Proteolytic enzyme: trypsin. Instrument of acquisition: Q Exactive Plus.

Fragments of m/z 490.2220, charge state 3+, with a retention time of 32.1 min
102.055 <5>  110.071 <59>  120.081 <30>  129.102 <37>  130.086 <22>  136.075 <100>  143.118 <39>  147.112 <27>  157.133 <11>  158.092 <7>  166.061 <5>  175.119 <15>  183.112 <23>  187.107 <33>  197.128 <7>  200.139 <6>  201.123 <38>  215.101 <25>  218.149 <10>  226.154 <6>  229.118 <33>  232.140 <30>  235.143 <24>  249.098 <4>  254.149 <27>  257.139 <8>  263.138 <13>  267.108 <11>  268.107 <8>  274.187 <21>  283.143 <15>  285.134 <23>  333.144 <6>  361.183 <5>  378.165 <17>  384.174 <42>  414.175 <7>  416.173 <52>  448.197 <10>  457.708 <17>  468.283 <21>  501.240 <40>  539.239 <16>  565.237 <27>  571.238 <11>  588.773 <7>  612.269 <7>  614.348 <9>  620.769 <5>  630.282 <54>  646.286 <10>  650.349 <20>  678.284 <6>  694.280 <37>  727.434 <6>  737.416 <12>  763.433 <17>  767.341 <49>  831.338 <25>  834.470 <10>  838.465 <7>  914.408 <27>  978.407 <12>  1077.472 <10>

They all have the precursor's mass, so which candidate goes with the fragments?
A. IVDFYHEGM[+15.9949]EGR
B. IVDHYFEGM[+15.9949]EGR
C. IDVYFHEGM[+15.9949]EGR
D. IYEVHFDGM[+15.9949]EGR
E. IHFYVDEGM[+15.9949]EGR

C = IDVYFHEGM[+15.9949]EGR. The counts of b and y ions that match are 9 for A, 7 for B, 12 for C, 6 for D and 6 for E.

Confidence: 0.99
Peaks accounted for: 175.119 (y1), 232.140 (y2), 361.183 (y3), 565.237 (y5), 694.280 (y6), 831.338 (y7), 416.173 (y7 2+), 978.407 (y8), 571.238 (y9 2+), 620.769 (y10 2+), 678.284 (y11 2+), 229.118 (b2), 158.092 (y1-NH3), 501.240 (y5-CH4SO), 630.282 (y6-CH4SO), 767.341 (y7-CH4SO), 384.174 (y7-CH4SO 2+), 914.408 (y8-CH4SO), 1077.472 (y9-CH4SO), 539.239 (y9-CH4SO 2+), 588.773 (y10-CH4SO 2+), 646.286 (y11-CH4SO 2+), 201.123 (a2), 378.165 (DVY internal), 414.175 (FHE internal), 448.197 (YFH internal), 102.055 (imm E), 110.071 (imm H), 120.081 (imm F), 136.075 (imm Y)